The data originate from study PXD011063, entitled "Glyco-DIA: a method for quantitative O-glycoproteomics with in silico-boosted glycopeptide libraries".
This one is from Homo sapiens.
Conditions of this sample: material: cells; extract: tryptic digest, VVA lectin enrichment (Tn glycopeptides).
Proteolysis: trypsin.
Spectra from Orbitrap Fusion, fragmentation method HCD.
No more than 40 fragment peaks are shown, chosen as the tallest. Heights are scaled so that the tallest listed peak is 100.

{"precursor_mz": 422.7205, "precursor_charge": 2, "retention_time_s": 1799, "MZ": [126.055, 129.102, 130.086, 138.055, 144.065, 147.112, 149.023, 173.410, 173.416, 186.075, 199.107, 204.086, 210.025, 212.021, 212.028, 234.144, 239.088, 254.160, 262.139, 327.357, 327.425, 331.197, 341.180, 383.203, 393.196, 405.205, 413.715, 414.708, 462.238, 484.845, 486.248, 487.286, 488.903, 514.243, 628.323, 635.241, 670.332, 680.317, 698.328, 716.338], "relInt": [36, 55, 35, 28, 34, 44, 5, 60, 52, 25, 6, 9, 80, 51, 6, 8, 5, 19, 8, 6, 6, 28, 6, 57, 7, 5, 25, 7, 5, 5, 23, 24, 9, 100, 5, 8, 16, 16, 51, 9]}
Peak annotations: 147.112 (y1); 234.144 (y2); 331.197 (y3); 462.238 (y4); 254.160 (b2); 383.203 (b3); 514.243 (b4); 698.328 (b6); 129.102 (y1-H2O); 130.086 (y1-NH3); 680.317 (b6-H2O); 486.248 (a4); 670.332 (a6); 413.715 (p-H2O++)
Sequence: RPEMPSK
Assignment confidence: very strong
Mods: none; Chemical formula: C35H61N11O11S; Monoisotopic mass: 843.4273 Da; Error: -1.0 ppm; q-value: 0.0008; Protein: Receptor-type tyrosine-protein phosphatase gamma (PTPRG, P23470); Organism: Homo sapiens; Neutral mass: 843.426 Da; Order taken from the database: R1-P2